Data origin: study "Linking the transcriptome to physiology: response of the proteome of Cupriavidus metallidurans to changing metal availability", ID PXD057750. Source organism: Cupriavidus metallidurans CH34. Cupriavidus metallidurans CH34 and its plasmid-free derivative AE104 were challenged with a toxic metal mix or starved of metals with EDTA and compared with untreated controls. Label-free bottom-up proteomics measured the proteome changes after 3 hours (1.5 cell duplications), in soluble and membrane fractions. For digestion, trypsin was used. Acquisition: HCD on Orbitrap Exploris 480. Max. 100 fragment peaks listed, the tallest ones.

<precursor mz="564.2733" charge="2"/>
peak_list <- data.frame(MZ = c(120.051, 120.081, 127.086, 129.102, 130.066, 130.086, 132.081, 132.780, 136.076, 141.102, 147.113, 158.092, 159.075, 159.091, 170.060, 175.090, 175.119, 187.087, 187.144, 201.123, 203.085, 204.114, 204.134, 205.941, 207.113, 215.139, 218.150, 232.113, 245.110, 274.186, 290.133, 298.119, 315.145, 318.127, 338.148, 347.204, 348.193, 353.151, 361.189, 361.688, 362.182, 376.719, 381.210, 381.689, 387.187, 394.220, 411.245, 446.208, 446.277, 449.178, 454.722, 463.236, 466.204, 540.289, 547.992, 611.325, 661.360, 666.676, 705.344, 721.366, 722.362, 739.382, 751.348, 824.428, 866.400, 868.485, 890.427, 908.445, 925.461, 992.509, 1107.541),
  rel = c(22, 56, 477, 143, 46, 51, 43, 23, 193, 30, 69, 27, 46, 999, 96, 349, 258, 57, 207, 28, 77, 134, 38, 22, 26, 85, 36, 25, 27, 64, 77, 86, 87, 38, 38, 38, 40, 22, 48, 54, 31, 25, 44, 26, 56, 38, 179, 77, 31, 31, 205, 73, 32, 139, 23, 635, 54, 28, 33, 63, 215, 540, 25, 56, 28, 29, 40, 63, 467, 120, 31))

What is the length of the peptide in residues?
Residues: 9.

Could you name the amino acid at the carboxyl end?
R = arginine.

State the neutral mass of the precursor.
Take the m/z, subtract 1.00728, multiply what remains by 2, and you get 1126.532 Da.

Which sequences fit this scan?
- AMWQAEHVR [confident, 99%]

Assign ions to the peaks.
159.091 Imm-W; 611.325 y5; 739.382 y6; 925.461 y7; 175.090 a2; 175.119 y1; 722.362 y6-NH3; 454.722 y7-NH3^2; 411.245 y3; 540.289 y4; 315.145 internal-WQ; 203.085 b2; 290.133 internal-MW-CO; 463.236 y7^2; 274.186 y2; 721.366 y6-H2O; 908.445 y7-NH3; 361.189 y6-H2O^2; 338.148 internal-AEH; 318.127 internal-MW; 394.220 y3-NH3; 466.204 internal-QAEH; 158.092 y1-NH3

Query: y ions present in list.
y1, y2, y3, y4, y5, y6 and y7.